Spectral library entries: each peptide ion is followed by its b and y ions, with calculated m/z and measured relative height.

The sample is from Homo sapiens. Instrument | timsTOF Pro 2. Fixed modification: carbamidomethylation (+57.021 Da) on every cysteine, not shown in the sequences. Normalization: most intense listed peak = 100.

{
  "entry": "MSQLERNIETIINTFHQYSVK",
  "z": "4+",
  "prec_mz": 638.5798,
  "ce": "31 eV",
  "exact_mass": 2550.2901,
  "peakList": [[246.181, 65, "y2"], [333.213, 49, "y3"], [430.208, 76, "b7++"], [486.750, 70, "b8++"], [505.259, 17, "y8++"], [551.271, 95, "b9++"], [601.795, 38, "b10++"], [618.822, 33, "y10++"], [624.335, 27, "y5"], [658.337, 33, "b11++"], [675.364, 100, "y11++"], [725.888, 42, "y12++"], [745.366, 19, "b6"], [761.394, 48, "y6"], [790.409, 64, "y13++"], [859.409, 15, "b7"], [908.462, 45, "y7"], [972.493, 28, "b8"], [1009.510, 53, "y8"], [1123.553, 23, "y9"], [1153.565, 13, "b19++"], [1236.637, 24, "y10"]]
}

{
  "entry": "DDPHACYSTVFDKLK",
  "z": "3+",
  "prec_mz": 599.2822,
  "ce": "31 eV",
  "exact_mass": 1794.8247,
  "peakList": [[231.061, 8, "b2"], [260.197, 19, "y2"], [325.697, 26, "y5++"], [348.624, 27, "b6++"], [375.231, 26, "y6++"], [388.292, 30, "y3"], [425.755, 20, "y7++"], [430.156, 21, "b7++"], [465.173, 22, "b4"], [469.271, 20, "y8++"], [473.672, 23, "b8++"], [503.319, 18, "y4"], [536.210, 22, "b5"], [550.803, 22, "y9++"], [573.730, 17, "b10++"], [630.818, 13, "y10++"], [650.387, 77, "y5"], [666.337, 31, "y11++"], [696.241, 53, "b6"], [734.866, 5, "y12++"], [749.456, 100, "y6"], [768.825, 21, "b13++"], [783.393, 22, "y13++"], [825.367, 47, "b14++"], [850.503, 22, "y7"], [859.304, 30, "b7"], [937.535, 29, "y8"], [946.336, 19, "b8"], [1047.384, 12, "b9"], [1100.599, 10, "y9"], [1146.452, 7, "b10"], [1260.629, 8, "y10"], [1331.666, 5, "y11"], [1408.547, 7, "b12"]]
}

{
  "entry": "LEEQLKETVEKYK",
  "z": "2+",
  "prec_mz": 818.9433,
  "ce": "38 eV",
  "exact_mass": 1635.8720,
  "peakList": [[243.134, 78, "b2"], [310.176, 90, "y2"], [438.271, 70, "y3"], [500.235, 71, "b4"], [567.314, 20, "y4"], [613.319, 64, "b5"], [666.382, 53, "y5"], [741.414, 73, "b6"], [767.430, 25, "y6"], [870.457, 62, "b7"], [896.472, 22, "y7"], [971.504, 36, "b8"], [1024.567, 100, "y8"], [1137.651, 67, "y9"], [1199.615, 49, "b10"], [1265.710, 33, "y10"], [1327.710, 32, "b11"]]
}

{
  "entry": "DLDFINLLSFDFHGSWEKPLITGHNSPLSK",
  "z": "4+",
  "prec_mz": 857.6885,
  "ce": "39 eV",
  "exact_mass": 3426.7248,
  "peakList": [[344.145, 83, "b3"], [491.214, 19, "b4"], [531.314, 100, "y5"], [604.298, 83, "b5"], [645.357, 54, "y6"], [718.341, 29, "b6"], [782.416, 61, "y7"], [831.425, 56, "b7"], [925.992, 55, "y17++"], [940.485, 33, "y9"], [944.509, 41, "b8"], [1199.103, 63, "y21++"], [1242.619, 63, "y22++"], [1263.706, 33, "y12"], [1299.161, 74, "y23++"]]
}